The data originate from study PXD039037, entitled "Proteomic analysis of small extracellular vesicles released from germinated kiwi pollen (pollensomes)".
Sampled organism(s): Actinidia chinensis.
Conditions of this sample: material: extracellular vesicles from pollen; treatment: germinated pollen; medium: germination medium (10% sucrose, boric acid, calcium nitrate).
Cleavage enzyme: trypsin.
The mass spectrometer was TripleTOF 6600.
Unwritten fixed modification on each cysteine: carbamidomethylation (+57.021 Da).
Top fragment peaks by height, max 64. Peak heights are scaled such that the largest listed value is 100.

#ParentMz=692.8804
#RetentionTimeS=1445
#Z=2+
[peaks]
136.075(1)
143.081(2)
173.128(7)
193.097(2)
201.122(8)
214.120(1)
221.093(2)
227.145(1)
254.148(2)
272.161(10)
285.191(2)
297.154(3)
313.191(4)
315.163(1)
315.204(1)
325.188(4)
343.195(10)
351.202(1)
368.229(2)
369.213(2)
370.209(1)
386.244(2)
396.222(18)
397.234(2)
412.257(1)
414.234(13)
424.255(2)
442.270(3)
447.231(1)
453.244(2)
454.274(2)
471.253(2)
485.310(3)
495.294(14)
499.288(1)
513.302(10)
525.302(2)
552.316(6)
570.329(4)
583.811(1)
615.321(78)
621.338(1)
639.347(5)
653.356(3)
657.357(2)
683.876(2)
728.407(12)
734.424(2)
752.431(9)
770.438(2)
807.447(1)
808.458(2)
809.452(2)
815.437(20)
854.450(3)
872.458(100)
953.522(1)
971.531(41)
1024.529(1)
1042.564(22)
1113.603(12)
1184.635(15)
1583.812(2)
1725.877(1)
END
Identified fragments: int. AA (143.081), a2 (173.128), b2 (201.122), int. AAA (214.120), b3-H2O (254.148), b3 (272.161), a4 (315.204), b4-H2O (325.188), b4 (343.195), int. SIPA (369.213), b5-H2O (396.222), b5 (414.234), y4 (447.231), a6 (485.310), b6-H2O (495.294), b6 (513.302), b7-H2O (552.316), b7 (570.329), y13-H2O^2 (583.811), y6 (615.321), b8-H2O (639.347), b8 (657.357), parent-H2O^2 (683.876), y7 (728.407), b9-H2O (752.431), b9 (770.438), y8 (815.437), y9-H2O (854.450), y9 (872.458), y10-H2O (953.522), y10 (971.531), y11 (1042.564), y12 (1113.603), y13 (1184.635)
Peptide candidates:
  TVAAAVGSIPAGNTR (0.99)
Elemental formula: C58H101N19O20
Theoretical neutral mass: 1383.7470 Da
Precursor mass error: -0.6 ppm
Intensity explained: 89%
Bonds covered: 9 of 14
From protein: Pectinesterase (CEY00_Acc02758, A0A2R6RR27)
Protein positions: 76-90
Species: Actinidia chinensis
Precursor neutral mass: 1383.746 Da